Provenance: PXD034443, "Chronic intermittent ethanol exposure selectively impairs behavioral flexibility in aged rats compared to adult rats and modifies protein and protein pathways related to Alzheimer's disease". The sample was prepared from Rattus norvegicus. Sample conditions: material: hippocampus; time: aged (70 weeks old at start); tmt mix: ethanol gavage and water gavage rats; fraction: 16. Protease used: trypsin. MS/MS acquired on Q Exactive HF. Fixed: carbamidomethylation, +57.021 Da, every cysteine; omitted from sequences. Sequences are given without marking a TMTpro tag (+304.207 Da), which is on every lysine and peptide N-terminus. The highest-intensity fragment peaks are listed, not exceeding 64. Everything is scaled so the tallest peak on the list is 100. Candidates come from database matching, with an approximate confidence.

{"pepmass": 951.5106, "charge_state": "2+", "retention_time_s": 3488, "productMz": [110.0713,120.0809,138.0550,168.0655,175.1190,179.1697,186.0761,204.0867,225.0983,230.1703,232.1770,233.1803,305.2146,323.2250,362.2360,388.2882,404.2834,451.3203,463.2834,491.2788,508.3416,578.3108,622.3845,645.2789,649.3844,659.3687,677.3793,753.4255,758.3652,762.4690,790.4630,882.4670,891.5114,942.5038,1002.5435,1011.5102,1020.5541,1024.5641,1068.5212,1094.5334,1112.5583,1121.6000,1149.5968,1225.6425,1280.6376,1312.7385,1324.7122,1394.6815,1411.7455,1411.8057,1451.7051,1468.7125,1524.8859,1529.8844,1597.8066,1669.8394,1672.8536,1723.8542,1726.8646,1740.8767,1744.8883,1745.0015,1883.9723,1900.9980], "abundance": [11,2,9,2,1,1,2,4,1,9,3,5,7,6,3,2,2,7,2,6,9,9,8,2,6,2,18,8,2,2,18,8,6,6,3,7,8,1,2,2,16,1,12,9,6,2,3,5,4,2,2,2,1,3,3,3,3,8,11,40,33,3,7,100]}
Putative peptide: GESVITEEMNGK
Reliability: 0.99
Modifications: only the fixed ones | Elemental formula: C68[13C]14H138N16[15N]4O28S | Calculated monoisotopic mass: 1901.0061 Da | Mass error: +0.3 ppm | Backbone bonds with an ion: 11 of 11 | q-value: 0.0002 | Source protein: Erythrocyte membrane protein band 4.1-like 2 (Epb41l2, A0A0G2K162) | Taxon: Rattus norvegicus | Order taken from the database: none
Fragment matches: {"305.2146": "tag ion", "362.2360": "b1", "451.3203": "y1", "463.2834": "a2", "491.2788": "b2", "508.3416": "y2", "578.3108": "b3", "622.3845": "y3", "649.3844": "a4", "659.3687": "b4-18", "677.3793": "b4", "753.4255": "y4", "762.4690": "a5", "790.4630": "b5", "882.4670": "y5", "891.5114": "b6", "942.5038": "precursor-18^2", "1002.5435": "b7-18", "1011.5102": "y6", "1020.5541": "b7", "1112.5583": "y7", "1121.6000": "a8", "1149.5968": "b8", "1225.6425": "y8", "1280.6376": "b9", "1324.7122": "y9", "1394.6815": "b10", "1411.7455": "y10", "1451.7051": "b11"}